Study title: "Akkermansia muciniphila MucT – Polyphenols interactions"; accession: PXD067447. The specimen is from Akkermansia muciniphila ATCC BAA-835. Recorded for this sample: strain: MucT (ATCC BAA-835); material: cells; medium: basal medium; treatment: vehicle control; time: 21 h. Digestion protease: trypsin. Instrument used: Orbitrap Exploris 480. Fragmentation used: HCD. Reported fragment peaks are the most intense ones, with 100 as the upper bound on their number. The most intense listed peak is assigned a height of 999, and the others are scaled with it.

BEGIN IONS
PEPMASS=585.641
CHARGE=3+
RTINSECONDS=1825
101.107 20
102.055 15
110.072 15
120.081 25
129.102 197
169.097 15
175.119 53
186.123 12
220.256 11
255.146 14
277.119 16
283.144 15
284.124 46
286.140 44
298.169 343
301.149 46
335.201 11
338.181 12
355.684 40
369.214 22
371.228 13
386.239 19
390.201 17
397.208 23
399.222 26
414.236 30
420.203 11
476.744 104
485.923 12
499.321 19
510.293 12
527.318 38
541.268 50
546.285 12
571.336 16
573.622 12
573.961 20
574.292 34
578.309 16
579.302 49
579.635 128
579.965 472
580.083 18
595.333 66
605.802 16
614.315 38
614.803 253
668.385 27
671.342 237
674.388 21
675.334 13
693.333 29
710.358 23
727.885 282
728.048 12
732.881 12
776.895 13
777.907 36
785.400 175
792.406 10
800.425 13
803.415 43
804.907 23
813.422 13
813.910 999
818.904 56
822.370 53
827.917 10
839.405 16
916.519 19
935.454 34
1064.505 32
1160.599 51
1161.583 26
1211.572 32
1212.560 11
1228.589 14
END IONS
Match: KGDLLFEIEDTRYR
Estimated confidence: very strong, 99%
Share of listed intensity explained: 83% | Cleavages seen: 12 of 13 | Source protein: Efflux transporter, RND family, MFP subunit (Amuc_2029, B2UP68) | Protein positions: 93-106 | Precursor neutral mass: 1753.901 Da
Ions assigned: 175.119 (y1+), 338.181 (y2+), 595.333 (y4+), 298.169 (y4++), 710.358 (y5+), 355.684 (y5++), 839.405 (y6+), 420.203 (y6++), 476.744 (y7++), 541.268 (y8++), 1228.589 (y9+), 614.803 (y9++), 671.342 (y10++), 727.885 (y11++), 785.400 (y12++), 813.910 (y13++), 186.123 (b2+), 301.149 (b3+), 414.236 (b4+), 527.318 (b5+), 674.388 (b6+), 916.519 (b8+), 578.309 (y4-NH3+), 693.333 (y5-NH3+), 822.370 (y6-NH3+), 935.454 (y7-NH3+), 1064.505 (y8-NH3+), 1211.572 (y9-NH3+), 605.802 (y9-H2O++), 776.895 (y12-NH3++), 804.907 (y13-H2O++), 169.097 (b2-NH3+), 283.144 (b3-H2O+), 284.124 (b3-NH3+), 397.208 (b4-NH3+), 510.293 (b5-NH3+), 101.107 (a1+), 386.239 (a4+), 499.321 (a5+), 579.635 (parent-H2O+++), 579.965 (parent-NH3+++), 277.119 (internal FE), 286.140 (internal GDL), 390.201 (internal LFE), 399.222 (internal GDLL), 102.055 (immonium E), 120.081 (immonium F)